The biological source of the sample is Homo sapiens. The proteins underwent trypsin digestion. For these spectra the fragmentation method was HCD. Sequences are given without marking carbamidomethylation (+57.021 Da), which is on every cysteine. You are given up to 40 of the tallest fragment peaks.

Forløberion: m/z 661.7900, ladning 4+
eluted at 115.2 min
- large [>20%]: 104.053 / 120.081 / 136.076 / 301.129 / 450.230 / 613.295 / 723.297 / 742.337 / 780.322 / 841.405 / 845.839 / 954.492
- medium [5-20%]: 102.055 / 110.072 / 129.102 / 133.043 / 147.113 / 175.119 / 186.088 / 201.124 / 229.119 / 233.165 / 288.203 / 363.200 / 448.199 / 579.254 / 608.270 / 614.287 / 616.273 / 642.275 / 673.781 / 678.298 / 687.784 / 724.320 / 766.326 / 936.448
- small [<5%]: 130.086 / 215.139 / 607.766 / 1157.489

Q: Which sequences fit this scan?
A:
1. YHFLHSADGEGCANMLVEYSTSR	fairly confident, 90%

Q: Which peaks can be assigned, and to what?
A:
mz,ion
102.055,imm. E
104.053,imm. M
110.072,imm. H
120.081,imm. F
133.043,imm. C(cam)
136.076,imm. Y
175.119,y1+
186.088,int(AN)
201.124,int(VE-CO)
229.119,int(VE)
301.129,b2+
363.200,y3+
448.199,b3+
450.230,y4+
579.254,b10++
607.766,b11++
613.295,y5+
687.784,b12++
723.297,b13++
724.320,y6-H2O+
742.337,y6+
780.322,b14++
841.405,y7+
845.839,b15++
954.492,y8+

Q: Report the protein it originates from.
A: Golgi to ER traffic protein 4 homolog (GET4, Q7L5D6), residues 164 to 186.

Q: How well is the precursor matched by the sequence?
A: By calculation the m/z is 661.7943, which means an error of -6.5 ppm.

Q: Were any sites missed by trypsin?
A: No missed cleavages.